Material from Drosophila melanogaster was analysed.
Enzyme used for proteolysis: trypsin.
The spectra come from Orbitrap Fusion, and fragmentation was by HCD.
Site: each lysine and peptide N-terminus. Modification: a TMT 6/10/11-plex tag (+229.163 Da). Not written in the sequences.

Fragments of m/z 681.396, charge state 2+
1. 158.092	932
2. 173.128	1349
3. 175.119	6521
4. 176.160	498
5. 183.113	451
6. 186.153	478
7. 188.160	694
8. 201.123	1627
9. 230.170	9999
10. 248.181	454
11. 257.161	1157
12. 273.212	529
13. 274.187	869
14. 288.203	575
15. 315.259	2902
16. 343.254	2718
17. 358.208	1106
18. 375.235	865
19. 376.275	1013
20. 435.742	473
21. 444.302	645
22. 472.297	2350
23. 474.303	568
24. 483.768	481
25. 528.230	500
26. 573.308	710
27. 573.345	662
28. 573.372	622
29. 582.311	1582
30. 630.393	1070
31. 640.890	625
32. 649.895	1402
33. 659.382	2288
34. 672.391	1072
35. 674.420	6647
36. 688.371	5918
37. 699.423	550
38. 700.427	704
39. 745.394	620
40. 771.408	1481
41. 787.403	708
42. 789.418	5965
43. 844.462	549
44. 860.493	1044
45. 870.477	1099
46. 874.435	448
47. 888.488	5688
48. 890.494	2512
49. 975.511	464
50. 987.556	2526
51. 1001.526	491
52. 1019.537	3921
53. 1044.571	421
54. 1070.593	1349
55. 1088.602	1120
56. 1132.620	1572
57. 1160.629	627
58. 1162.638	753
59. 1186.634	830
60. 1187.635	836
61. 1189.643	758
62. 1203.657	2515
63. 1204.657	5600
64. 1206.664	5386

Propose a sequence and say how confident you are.
IETDTVVTVR
Reliability: confident, 99%

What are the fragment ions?
| m/z | ion |
|---|---|
| 175.119 | y1 |
| 274.187 | y2 |
| 375.235 | y3 |
| 474.303 | y4 |
| 573.372 | y5 |
| 674.420 | y6 |
| 890.494 | y8 |
| 1019.537 | y9 |
| 343.254 | b1 |
| 472.297 | b2 |
| 573.345 | b3 |
| 688.371 | b4 |
| 789.418 | b5 |
| 888.488 | b6 |
| 987.556 | b7 |
| 1088.602 | b8 |
| 158.092 | y1-NH3 |
| 257.161 | y2-NH3 |
| 358.208 | y3-NH3 |
| 1001.526 | y9-H2O |
| 771.408 | b5-H2O |
| 870.477 | b6-H2O |
| 1070.593 | b8-H2O |
| 315.259 | a1 |
| 444.302 | a2 |
| 860.493 | a6 |
| 672.391 | parent-H2O++ |
| 173.128 | internal TV-CO |
| 183.113 | internal TV-H2O |
| 201.123 | internal TV |
| 230.170 | intact tag |

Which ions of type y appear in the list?
y1, y2, y3, y4, y5, y6, y8 and y9.

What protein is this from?
Uncharacterized protein, isoform A (Dmel\CG14881, Q9VEV6), residues 245 to 254.